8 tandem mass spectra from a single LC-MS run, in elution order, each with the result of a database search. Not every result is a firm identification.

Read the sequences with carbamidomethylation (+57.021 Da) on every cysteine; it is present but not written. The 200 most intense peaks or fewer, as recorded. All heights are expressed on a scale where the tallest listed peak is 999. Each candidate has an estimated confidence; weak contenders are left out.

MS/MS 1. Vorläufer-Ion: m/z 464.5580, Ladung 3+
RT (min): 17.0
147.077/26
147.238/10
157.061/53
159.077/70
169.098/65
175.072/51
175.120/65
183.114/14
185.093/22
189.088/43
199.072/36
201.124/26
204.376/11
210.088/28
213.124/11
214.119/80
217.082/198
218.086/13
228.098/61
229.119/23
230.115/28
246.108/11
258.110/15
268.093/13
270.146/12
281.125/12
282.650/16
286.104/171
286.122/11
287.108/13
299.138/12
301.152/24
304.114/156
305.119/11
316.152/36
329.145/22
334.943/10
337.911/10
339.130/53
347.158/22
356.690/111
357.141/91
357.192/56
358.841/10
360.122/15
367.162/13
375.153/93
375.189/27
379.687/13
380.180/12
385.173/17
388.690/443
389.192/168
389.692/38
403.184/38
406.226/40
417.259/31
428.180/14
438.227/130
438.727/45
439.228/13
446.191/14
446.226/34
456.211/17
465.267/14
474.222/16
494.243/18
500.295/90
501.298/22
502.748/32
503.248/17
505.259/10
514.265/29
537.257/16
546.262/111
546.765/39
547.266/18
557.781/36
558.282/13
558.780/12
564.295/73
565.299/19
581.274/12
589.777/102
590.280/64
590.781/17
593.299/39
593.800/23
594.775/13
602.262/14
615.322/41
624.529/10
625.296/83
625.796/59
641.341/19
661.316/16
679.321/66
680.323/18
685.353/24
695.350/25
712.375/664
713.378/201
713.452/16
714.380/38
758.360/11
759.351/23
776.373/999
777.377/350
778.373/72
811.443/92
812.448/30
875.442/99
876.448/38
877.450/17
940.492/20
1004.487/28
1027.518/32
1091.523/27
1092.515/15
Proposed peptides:
#1 AAASSEVPDM(+15.99)NKR, very high, 99%
Modifications: oxidation on M10; Elemental formula: C55H94N18O22S; Error: +0.8 ppm; Matched intensity: 89%; Bonds covered: 10 of 12; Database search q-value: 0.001; Species: Chlamydomonas reinhardtii; Specificity: one end was not made by the enzyme; Order not shown by the fragments: N11-K12
Marked peaks: 147.08 is int. SS-CO | 157.06 is int. SS-H2O | 159.08 is int. AS | 175.07 is int. SS | 175.12 is y1 | 189.09 is int. SE-CO | 199.07 is int. SE-H2O | 201.12 is int. EV-CO | 214.12 is b3 | 217.08 is int. SE | 218.09 is int. SE isotope | 228.10 is int. ASS-H2O | 229.12 is int. EV | 230.12 is int. AAS | 246.11 is int. ASS | 282.65 is y4++ | 286.10 is int. SSE-H2O | 287.11 is int. SSE-H2O isotope | 301.15 is b4 | 304.11 is int. SSE | 305.12 is int. SSE isotope | 316.15 is int. SEV | 356.69 is y6-CH4SO++ | 357.19 is y6-CH4SO++ isotope | 360.12 is int. PDM(+15.99) | 375.15 is int. ASSE | 379.69 is y6-H2O++ | 380.18 is y6-NH3++ | 388.69 is y6++ | 389.19 is y6++ isotope | 389.69 is y6++ 2nd isotope | 403.18 is int. SSEV | 406.23 is y7-CH4SO++ | 417.26 is y3 | 438.23 is y7++ | 438.73 is y7++ isotope | 439.23 is y7++ 2nd isotope | 500.30 is y4-CH4SO | 501.30 is y4-CH4SO isotope | 502.75 is y8++ | 503.25 is y8++ isotope | 514.27 is y9-CH4SO++ | 537.26 is y9-H2O++ | 546.26 is y9++ | 546.77 is y9++ isotope | 547.27 is y9++ 2nd isotope | 557.78 is y10-CH4SO++ | 558.28 is y10-CH4SO++ isotope | 558.78 is y10-CH4SO++ 2nd isotope | 564.30 is y4 | 565.30 is y4 isotope | 589.78 is y10++ | 590.28 is y10++ isotope | 590.78 is y10++ 2nd isotope | 593.30 is y11-CH4SO++ | 593.80 is y11-CH4SO++ isotope | 602.26 is int. PDM(+15.99)NK | 615.32 is y5-CH4SO | 625.30 is y11++ | 625.80 is y11++ isotope | 661.32 is y5-H2O | 679.32 is y5 | 680.32 is y5 isotope | 712.38 is y6-CH4SO | 713.38 is y6-CH4SO isotope | 714.38 is y6-CH4SO 2nd isotope | 758.36 is y6-H2O | 759.35 is y6-NH3 | 776.37 is y6 | 777.38 is y6 isotope | 778.37 is y6 2nd isotope | 811.44 is y7-CH4SO | 812.45 is y7-CH4SO isotope | 875.44 is y7 | 876.45 is y7 isotope | 877.45 is y7 2nd isotope | 940.49 is y8-CH4SO | 1004.49 is y8 | 1027.52 is y9-CH4SO | 1091.52 is y9

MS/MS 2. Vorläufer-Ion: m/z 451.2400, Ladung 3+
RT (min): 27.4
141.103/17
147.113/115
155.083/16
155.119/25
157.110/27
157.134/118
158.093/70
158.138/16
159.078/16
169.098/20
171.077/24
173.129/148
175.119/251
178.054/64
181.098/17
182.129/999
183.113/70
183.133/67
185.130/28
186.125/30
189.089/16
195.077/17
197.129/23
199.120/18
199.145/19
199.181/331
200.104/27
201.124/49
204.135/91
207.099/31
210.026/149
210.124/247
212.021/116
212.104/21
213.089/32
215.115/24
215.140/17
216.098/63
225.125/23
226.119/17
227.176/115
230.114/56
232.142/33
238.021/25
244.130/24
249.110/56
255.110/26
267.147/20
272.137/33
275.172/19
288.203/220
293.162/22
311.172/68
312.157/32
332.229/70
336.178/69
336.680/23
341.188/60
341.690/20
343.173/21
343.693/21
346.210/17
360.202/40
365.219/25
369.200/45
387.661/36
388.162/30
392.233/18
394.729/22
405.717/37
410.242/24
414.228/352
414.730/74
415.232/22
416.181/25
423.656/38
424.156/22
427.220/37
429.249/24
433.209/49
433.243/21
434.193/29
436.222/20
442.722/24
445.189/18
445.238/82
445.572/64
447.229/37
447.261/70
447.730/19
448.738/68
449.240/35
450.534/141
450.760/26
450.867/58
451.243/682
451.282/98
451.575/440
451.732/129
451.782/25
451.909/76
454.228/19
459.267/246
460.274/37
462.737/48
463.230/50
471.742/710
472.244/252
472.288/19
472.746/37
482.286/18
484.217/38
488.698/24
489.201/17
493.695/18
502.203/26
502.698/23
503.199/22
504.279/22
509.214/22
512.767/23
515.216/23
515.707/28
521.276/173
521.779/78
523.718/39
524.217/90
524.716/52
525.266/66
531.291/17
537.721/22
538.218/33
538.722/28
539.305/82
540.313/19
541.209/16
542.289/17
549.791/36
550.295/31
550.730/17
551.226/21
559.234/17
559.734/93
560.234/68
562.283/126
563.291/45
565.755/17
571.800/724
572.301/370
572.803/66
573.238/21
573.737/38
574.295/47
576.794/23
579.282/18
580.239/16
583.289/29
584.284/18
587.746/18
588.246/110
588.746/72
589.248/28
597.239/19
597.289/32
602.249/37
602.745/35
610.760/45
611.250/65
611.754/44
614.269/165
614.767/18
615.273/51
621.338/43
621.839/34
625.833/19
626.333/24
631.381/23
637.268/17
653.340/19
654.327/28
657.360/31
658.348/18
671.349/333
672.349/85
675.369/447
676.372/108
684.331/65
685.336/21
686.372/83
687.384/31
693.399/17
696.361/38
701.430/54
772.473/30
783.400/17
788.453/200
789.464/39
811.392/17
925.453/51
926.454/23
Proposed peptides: unknown

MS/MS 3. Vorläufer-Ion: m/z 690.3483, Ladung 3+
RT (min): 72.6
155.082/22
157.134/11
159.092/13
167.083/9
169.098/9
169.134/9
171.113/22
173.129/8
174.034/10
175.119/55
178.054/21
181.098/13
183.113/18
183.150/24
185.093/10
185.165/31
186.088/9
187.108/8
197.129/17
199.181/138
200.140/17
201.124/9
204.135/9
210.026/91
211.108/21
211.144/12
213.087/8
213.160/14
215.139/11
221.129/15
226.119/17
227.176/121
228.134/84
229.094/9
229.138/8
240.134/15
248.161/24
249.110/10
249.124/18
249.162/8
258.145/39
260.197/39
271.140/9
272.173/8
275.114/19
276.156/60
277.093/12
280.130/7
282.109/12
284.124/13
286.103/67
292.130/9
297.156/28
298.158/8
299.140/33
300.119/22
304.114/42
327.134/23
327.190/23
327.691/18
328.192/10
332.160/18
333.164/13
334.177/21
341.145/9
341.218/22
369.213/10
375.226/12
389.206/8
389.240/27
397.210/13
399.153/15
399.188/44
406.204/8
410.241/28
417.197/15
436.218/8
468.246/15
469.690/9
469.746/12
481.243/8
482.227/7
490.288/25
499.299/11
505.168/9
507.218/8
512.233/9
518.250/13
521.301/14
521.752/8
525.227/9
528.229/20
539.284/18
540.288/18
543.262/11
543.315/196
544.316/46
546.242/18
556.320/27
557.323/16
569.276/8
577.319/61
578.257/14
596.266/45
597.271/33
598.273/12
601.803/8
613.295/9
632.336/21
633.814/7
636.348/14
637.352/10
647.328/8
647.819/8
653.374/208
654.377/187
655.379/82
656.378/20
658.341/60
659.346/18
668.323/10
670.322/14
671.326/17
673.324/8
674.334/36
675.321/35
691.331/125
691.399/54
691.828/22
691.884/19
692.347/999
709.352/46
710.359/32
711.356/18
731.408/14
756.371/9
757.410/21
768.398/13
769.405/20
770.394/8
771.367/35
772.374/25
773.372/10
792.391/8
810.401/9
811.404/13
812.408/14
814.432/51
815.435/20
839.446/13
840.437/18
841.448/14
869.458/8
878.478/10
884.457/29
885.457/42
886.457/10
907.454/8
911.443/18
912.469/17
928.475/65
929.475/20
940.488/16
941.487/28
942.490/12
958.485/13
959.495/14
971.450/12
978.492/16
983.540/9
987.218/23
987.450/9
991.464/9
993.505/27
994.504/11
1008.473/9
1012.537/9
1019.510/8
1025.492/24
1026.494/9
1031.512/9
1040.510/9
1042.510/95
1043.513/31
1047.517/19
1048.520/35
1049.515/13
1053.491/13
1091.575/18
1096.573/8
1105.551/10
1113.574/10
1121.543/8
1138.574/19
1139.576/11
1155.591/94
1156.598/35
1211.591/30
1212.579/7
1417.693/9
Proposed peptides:
#1 PSDPQAITFTATADPGPLNR, high, 90%
Modifications: none; Elemental formula: C90H141N25O31; Error: +0.3 ppm; Matched intensity: 14%; Bonds covered: 12 of 19; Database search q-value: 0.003; Species: Chlamydomonas reinhardtii; Order not shown by the fragments: P1-S2, P4-Q5, F9-A11, T12-A13, P17-N19
Marked peaks: 167.08 is b2-H2O | 175.12 is y1 | 185.09 is b2 | 282.11 is b3-H2O | 300.12 is b3 | 327.19 is y6++ | 327.69 is y6++ isotope | 328.19 is y6++ 2nd isotope | 499.30 is y4 | 507.22 is b5-H2O | 525.23 is b5 | 556.32 is y5 | 557.32 is y5 isotope | 578.26 is b6-H2O | 596.27 is b6 | 597.27 is b6 isotope | 598.27 is b6 2nd isotope | 636.35 is y6-NH3 | 637.35 is y6-NH3 isotope | 653.37 is y6 | 709.35 is b7 | 710.36 is b7 isotope | 711.36 is b7 2nd isotope | 768.40 is y7 | 792.39 is b8-H2O | 810.40 is b8 | 885.46 is y17++ | 940.49 is y9 | 993.51 is y10-H2O | 994.50 is y10-H2O isotope | 1040.51 is b10-H2O | 1212.58 is b12-H2O

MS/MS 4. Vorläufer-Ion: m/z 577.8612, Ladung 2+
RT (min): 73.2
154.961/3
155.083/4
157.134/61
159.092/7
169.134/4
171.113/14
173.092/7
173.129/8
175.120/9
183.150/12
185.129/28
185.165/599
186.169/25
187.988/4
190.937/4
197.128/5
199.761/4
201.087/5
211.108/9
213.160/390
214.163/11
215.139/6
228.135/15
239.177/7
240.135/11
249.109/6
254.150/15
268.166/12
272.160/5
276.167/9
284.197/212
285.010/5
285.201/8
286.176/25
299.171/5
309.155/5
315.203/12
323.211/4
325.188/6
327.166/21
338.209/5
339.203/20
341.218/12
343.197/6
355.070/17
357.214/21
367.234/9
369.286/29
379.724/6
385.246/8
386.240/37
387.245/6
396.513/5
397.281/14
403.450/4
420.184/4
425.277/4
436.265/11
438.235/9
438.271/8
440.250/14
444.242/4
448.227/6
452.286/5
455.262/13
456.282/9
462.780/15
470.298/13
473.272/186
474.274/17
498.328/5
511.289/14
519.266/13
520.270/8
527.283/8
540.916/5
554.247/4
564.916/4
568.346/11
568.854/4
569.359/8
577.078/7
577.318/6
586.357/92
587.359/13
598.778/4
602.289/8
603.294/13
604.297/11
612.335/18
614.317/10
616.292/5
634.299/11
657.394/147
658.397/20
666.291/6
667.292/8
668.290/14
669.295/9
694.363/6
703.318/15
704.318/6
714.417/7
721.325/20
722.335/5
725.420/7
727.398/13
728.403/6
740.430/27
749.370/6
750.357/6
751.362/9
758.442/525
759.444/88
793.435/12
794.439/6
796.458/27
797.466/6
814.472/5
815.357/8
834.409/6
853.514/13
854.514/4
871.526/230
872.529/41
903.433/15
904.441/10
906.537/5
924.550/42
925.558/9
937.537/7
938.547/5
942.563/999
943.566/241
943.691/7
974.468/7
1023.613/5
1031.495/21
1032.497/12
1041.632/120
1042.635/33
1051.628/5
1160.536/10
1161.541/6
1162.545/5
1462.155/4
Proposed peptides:
#1 IVAITALSE(-18.01)KK, moderate, 70%
#2 IVAITALS(-18.01)EKK, very low, 10%
Species: Chlamydomonas reinhardtii
Marked peaks (best match): 155.08 is int. TA-H2O | 157.13 is int. AI-CO | 171.11 is int. VA | 173.09 is int. TA | 185.13 is int. AI | 185.17 is a2 | 186.17 is a2 isotope | 197.13 is int. IT-H2O | 213.16 is b2 | 214.16 is b2 isotope | 215.14 is int. IT | 240.14 is int. E(-18.01)K | 254.15 is int. ALS-H2O | 268.17 is int. AIT-H2O | 272.16 is int. ALS | 284.20 is b3 | 285.20 is b3 isotope | 286.18 is int. AIT | 309.16 is int. SE(-18.01)K-H2O | 327.17 is int. SE(-18.01)K | 357.21 is int. AITA | 369.29 is a4 | 379.72 is y7++ | 385.25 is int. VAIT | 386.24 is y3 | 387.25 is y3 isotope | 397.28 is b4 | 436.27 is y8++ | 440.25 is int. LSE(-18.01)K | 455.26 is y4-H2O | 462.78 is y9-H2O++ | 473.27 is y4 | 474.27 is y4 isotope | 498.33 is b5 | 568.35 is y5-H2O | 586.36 is y5 | 587.36 is y5 isotope | 657.39 is y6 | 658.40 is y6 isotope | 740.43 is y7-H2O | 758.44 is y7 | 759.44 is y7 isotope | 853.51 is y8-H2O | 854.51 is y8-H2O isotope | 871.53 is y8 | 872.53 is y8 isotope | 924.55 is y9-H2O | 925.56 is y9-H2O isotope | 942.56 is y9 | 943.57 is y9 isotope | 1023.61 is y10-H2O | 1041.63 is y10 | 1042.64 is y10 isotope

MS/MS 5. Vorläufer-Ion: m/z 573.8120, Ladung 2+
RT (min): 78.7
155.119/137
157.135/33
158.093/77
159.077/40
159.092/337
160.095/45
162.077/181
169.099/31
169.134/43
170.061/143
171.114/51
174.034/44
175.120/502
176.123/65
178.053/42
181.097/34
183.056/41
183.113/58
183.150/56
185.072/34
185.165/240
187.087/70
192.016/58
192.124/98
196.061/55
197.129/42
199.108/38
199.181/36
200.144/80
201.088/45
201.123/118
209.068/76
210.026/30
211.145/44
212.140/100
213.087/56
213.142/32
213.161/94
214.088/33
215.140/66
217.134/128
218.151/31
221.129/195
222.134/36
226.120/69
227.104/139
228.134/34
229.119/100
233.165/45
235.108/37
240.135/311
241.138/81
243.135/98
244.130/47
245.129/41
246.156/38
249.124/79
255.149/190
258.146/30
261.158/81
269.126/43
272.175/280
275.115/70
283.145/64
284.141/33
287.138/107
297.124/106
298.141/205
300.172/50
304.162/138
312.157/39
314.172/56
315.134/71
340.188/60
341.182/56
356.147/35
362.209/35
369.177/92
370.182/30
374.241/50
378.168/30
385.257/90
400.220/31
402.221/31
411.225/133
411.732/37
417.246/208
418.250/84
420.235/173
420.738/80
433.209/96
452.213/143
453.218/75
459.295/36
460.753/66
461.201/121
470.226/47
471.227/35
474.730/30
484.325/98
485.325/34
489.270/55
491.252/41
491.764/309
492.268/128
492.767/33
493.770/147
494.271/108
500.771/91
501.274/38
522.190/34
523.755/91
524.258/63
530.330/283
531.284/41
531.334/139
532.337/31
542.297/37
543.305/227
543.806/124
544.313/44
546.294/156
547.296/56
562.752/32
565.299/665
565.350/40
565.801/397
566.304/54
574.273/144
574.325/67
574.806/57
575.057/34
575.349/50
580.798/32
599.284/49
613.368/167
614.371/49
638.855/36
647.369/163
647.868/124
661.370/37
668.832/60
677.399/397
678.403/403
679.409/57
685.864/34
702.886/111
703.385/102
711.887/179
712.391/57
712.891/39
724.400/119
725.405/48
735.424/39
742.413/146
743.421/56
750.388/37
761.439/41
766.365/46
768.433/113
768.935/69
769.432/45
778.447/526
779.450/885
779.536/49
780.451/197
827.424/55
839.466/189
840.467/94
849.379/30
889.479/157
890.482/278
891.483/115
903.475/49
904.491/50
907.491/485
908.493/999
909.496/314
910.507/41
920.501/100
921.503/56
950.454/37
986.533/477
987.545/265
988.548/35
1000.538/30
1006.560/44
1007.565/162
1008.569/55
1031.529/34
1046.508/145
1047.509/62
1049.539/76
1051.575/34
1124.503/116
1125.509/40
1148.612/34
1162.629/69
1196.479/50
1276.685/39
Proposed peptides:
#1 (+26.02)-GGVETFLLER, high, 85%
Modifications: an acetaldehyde adduct on the N-terminus; Error: +1.2 ppm; Matched intensity: 26%; Bonds covered: 8 of 9; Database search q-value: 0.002; Species: Chlamydomonas reinhardtii; Order not shown by the fragments: G1-G2
Marked peaks: 158.09 is y1-NH3 | 175.12 is y1 | 176.12 is y1 isotope | 212.14 is a3 | 213.14 is a3 isotope | 240.14 is b3 | 241.14 is b3 isotope | 287.14 is y2-NH3 | 304.16 is y2 | 341.18 is a4 | 362.21 is int. TFL | 369.18 is b4 | 370.18 is b4 isotope | 374.24 is int. FLL | 378.17 is int. ETF | 400.22 is y3-NH3 | 417.25 is y3 | 418.25 is y3 isotope | 452.21 is b5-H2O | 453.22 is b5-H2O isotope | 470.23 is b5 | 491.25 is int. ETFL | 530.33 is y4 | 531.33 is y4 isotope | 532.34 is y4 2nd isotope | 565.30 is precursor-NH3++ | 565.80 is precursor-NH3++ isotope | 566.30 is precursor-NH3++ 2nd isotope | 599.28 is b6-H2O | 677.40 is y5 | 778.45 is y6 | 889.48 is y7-H2O | 907.49 is y7 | 1006.56 is y8

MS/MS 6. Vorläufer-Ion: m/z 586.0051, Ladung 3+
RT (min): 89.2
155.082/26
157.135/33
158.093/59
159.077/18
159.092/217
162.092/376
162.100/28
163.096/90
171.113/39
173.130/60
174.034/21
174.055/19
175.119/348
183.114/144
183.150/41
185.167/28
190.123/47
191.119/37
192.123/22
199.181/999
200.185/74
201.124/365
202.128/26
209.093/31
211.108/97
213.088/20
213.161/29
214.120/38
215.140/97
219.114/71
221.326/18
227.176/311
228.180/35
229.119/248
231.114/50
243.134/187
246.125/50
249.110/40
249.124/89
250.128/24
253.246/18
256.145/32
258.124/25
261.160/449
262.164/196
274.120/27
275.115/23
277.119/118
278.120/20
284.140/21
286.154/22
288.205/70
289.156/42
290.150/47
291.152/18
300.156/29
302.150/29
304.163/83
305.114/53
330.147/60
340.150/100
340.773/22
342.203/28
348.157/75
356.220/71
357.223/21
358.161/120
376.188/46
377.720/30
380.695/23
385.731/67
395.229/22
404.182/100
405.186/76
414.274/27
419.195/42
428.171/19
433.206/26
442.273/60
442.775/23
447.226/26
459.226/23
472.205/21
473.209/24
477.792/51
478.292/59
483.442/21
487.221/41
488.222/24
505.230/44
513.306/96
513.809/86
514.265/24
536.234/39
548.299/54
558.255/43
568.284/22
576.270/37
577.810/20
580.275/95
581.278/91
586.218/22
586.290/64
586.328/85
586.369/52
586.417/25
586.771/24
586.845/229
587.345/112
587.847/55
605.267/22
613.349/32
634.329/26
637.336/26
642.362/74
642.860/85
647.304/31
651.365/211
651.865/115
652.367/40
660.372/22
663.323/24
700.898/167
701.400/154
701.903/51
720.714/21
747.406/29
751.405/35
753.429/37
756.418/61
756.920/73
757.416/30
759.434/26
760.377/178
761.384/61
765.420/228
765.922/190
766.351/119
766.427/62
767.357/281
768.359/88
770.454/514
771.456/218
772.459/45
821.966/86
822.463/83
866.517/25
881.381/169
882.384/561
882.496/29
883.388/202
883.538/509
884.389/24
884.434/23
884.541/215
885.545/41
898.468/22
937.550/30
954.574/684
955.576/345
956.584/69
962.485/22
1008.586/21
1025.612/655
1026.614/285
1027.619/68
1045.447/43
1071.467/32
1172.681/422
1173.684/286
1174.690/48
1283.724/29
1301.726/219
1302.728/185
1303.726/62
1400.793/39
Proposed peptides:
#1 LLEVEFAALE(-18.01)DKKLR, low, 55%
#2 LLEVEFAALED(-18.01)KKLR, very low, 35%
Marked peaks (best match): 158.09 is y1-NH3 | 175.12 is y1 | 191.12 is int. FA-CO | 199.18 is a2 | 200.19 is a2 isotope | 201.12 is int. EV-CO | 202.13 is int. EV-CO isotope | 211.11 is int. EV-H2O | 215.14 is int. LE-CO | 219.11 is int. FA | 227.18 is b2 | 228.18 is b2 isotope | 229.12 is int. EV | 243.13 is int. LE | 249.12 is int. EF-CO | 250.13 is int. EF-CO isotope | 277.12 is int. EF | 278.12 is int. EF isotope | 288.21 is y2 | 290.15 is int. FAA | 291.15 is int. FAA isotope | 330.15 is int. EFA-H2O | 340.15 is int. LE(-18.01)D | 342.20 is int. LEV | 348.16 is int. EFA | 356.22 is b3 | 357.22 is b3 isotope | 358.16 is int. EVE | 376.19 is int. VEF | 385.73 is y6++ | 419.20 is int. EFAA | 442.27 is y7++ | 442.78 is y7++ isotope | 447.23 is int. VEFA | 477.79 is y8++ | 478.29 is y8++ isotope | 505.23 is int. EVEF | 513.31 is y9++ | 513.81 is y9++ isotope | 642.36 is y11-H2O++ | 642.86 is y11-H2O++ isotope | 651.37 is y11++ | 651.87 is y11++ isotope | 652.37 is y11++ 2nd isotope | 700.90 is y12++ | 701.40 is y12++ isotope | 701.90 is y12++ 2nd isotope | 753.43 is y6-NH3 | 756.42 is y13-H2O++ | 756.92 is y13-H2O++ isotope | 757.42 is y13-H2O++ 2nd isotope | 765.42 is y13++ | 765.92 is y13++ isotope | 766.43 is y13++ 2nd isotope | 770.45 is y6 | 771.46 is y6 isotope | 772.46 is y6 2nd isotope | 821.97 is y14++ | 822.46 is y14++ isotope | 866.52 is y7-NH3 | 883.54 is y7 | 884.54 is y7 isotope | 885.55 is y7 2nd isotope | 937.55 is y8-NH3 | 954.57 is y8 | 955.58 is y8 isotope | 956.58 is y8 2nd isotope | 1008.59 is y9-NH3 | 1025.61 is y9 | 1026.61 is y9 isotope | 1027.62 is y9 2nd isotope | 1172.68 is y10 | 1173.68 is y10 isotope | 1174.69 is y10 2nd isotope | 1283.72 is y11-H2O | 1301.73 is y11 | 1302.73 is y11 isotope | 1303.73 is y11 2nd isotope | 1400.79 is y12

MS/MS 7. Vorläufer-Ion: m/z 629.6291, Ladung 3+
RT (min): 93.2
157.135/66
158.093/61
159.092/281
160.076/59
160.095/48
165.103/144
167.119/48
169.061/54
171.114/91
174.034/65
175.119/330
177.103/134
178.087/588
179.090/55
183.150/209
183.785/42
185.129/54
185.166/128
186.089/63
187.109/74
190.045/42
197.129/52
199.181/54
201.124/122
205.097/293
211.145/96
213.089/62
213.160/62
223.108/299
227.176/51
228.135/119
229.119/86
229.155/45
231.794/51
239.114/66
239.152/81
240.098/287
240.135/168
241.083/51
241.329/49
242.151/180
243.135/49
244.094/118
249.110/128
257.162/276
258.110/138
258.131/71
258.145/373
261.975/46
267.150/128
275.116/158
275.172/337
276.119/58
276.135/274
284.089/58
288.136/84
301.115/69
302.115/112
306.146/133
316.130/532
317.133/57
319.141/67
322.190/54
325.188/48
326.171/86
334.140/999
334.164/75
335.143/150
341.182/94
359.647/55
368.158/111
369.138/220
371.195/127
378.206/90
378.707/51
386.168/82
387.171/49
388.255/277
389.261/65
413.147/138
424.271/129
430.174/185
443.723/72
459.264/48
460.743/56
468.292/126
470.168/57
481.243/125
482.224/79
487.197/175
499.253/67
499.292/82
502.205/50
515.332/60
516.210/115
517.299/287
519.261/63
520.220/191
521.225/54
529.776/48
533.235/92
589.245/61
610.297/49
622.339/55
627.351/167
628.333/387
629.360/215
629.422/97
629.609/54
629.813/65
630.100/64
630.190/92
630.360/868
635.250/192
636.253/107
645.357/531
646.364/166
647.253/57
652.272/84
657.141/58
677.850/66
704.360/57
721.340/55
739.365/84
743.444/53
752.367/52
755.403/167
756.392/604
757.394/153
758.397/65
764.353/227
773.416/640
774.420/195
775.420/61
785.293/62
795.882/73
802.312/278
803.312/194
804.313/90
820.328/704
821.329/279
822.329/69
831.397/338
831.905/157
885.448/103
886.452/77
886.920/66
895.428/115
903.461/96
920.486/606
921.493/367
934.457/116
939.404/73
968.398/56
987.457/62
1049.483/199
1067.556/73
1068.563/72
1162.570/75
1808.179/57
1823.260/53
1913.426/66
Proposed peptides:
#1 (+42.01)-YQWDQGFFQQEIQK, high, 90%
Modifications: acetylation on the N-terminus; Elemental formula: C88H119N21O26; Error: +1.0 ppm; Matched intensity: 57%; Bonds covered: 10 of 13; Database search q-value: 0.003; Species: Chlamydomonas reinhardtii; Order not shown by the fragments: Y1-Q2, Q5-G6, Q13-K14
Marked peaks: 158.09 is int. QG-CO | 159.09 is W immonium | 160.10 is W immonium isotope | 177.10 is int. GF-CO | 178.09 is a1 | 179.09 is a1 isotope | 186.09 is int. QG | 205.10 is int. GF | 240.10 is int. QE-H2O | 242.15 is int. IQ | 243.14 is int. EI | 244.09 is int. DQ | 257.16 is y2-H2O | 258.11 is int. QE | 258.15 is y2-NH3 | 275.17 is y2 | 276.14 is int. FQ | 301.12 is int. DQG | 302.12 is int. WD | 306.15 is a2 | 316.13 is b2-H2O | 317.13 is b2-H2O isotope | 334.14 is b2 | 335.14 is b2 isotope | 368.16 is int. QQE-H2O | 371.20 is int. QEI | 378.21 is y6-H2O++ | 378.71 is y6-H2O++ isotope | 386.17 is int. QQE | 388.26 is y3 | 389.26 is y3 isotope | 430.17 is int. QWD | 460.74 is y7++ | 487.20 is int. WDQG | 499.25 is int. QQEI | 499.29 is y4-H2O | 502.21 is b3-H2O | 517.30 is y4 | 520.22 is b3 | 521.23 is b3 isotope | 533.24 is int. FQQE | 627.35 is y5-H2O | 635.25 is b4 | 636.25 is b4 isotope | 645.36 is y5 | 646.36 is y5 isotope | 755.40 is y6-H2O | 756.39 is y6-NH3 | 757.39 is y6-NH3 isotope | 758.40 is y6-NH3 2nd isotope | 773.42 is y6 | 774.42 is y6 isotope | 775.42 is y6 2nd isotope | 802.31 is b6-H2O | 803.31 is b6-H2O isotope | 804.31 is b6-H2O 2nd isotope | 820.33 is b6 | 821.33 is b6 isotope | 822.33 is b6 2nd isotope | 903.46 is y7-NH3 | 920.49 is y7 | 921.49 is y7 isotope | 1067.56 is y8 | 1068.56 is y8 isotope

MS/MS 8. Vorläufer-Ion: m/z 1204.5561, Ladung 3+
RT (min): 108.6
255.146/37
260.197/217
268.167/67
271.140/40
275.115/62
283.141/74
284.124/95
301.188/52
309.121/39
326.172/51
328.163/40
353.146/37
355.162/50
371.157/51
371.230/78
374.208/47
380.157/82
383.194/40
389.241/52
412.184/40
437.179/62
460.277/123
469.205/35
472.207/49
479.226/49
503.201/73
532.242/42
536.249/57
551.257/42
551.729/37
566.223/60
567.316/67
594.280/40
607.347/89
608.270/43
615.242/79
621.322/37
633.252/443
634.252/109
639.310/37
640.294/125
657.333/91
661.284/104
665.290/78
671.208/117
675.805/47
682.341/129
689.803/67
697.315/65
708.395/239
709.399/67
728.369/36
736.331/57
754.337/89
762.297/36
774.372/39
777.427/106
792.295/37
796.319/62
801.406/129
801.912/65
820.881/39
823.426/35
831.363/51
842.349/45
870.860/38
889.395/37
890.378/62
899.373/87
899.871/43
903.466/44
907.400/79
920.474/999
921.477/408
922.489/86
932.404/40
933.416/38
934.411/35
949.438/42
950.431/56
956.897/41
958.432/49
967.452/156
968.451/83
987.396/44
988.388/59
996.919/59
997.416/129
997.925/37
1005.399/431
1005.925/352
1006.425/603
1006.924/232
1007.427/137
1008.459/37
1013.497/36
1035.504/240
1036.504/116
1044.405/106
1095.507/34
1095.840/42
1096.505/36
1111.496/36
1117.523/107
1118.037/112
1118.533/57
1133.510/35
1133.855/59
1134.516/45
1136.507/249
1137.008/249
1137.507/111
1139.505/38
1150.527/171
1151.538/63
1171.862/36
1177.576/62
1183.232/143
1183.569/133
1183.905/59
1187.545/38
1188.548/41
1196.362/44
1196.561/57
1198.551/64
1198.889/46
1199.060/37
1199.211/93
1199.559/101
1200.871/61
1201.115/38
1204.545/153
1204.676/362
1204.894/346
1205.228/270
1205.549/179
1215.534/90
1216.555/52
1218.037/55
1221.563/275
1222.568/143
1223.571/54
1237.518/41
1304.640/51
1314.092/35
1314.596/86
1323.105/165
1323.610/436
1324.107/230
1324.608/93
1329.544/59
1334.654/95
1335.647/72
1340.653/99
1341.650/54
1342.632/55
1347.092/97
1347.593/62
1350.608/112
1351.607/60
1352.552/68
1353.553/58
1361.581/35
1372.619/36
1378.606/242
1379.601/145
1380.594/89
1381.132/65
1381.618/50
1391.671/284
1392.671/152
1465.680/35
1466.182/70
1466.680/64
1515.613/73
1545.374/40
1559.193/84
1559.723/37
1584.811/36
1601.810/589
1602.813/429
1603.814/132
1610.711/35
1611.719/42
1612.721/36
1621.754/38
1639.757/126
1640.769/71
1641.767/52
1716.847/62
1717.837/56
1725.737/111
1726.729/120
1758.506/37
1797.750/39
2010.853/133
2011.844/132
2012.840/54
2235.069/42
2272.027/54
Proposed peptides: no reliable match

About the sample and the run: The material is from Chlamydomonas reinhardtii. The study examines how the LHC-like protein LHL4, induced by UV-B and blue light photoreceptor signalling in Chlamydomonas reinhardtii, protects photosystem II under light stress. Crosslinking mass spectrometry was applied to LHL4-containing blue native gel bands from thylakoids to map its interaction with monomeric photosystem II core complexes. Mildly lysed cells crosslinked with DMTMM, thylakoids purified and separated by BN-PAGE; LHL4 bands excised, re-crosslinked, in-gel digested; 180 min LC gradient, Orbitrap Exploris 480, stepped HCD, charge 3-8. Digestion was done with trypsin. Recorded on Orbitrap Exploris 480.